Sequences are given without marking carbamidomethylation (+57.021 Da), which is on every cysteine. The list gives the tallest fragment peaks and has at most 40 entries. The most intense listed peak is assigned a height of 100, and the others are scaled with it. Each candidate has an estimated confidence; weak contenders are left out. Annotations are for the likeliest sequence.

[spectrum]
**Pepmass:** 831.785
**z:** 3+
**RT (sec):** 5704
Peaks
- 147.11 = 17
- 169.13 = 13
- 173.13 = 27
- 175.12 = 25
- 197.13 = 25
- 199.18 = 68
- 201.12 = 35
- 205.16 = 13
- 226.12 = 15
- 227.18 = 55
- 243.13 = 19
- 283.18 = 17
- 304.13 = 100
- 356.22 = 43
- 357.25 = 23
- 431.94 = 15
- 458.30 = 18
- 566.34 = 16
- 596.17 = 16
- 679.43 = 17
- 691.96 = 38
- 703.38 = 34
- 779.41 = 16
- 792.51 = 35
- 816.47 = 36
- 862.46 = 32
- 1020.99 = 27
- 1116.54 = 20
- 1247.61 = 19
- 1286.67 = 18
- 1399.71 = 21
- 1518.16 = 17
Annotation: 147.11 y1 +K, 357.25 y3 +PL, 458.30 y4 +T, 703.38 y7 +GGM, 816.47 y8 +L, 566.34 b5, 679.43 b6 +L, 792.51 b7 +L
Possible peptides:
* RPNVVLLLADDQDEVLGGMTPLK | 90%
Modifications: none; Formula: C109H185N29O35S; Monoisotopic mass: 2492.3309 Da; Matched intensity: 22%; Bond coverage: 8 of 22; From protein: N-acetylglucosamine-6-sulfatase (GNS, Q1LZH9); Species: Bos taurus; Observed mass: 2492.333 Da; Order not shown by the fragments: R1-V5, L8-V15, G17-M19, P21-L22

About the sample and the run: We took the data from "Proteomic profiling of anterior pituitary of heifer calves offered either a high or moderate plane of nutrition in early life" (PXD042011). Species sampled: Bos taurus. Recorded for this sample: material: anterior pituitary; time: 21 weeks of age. The proteins had been digested by trypsin. Which instrument and fragmentation? Q Exactive HF and HCD.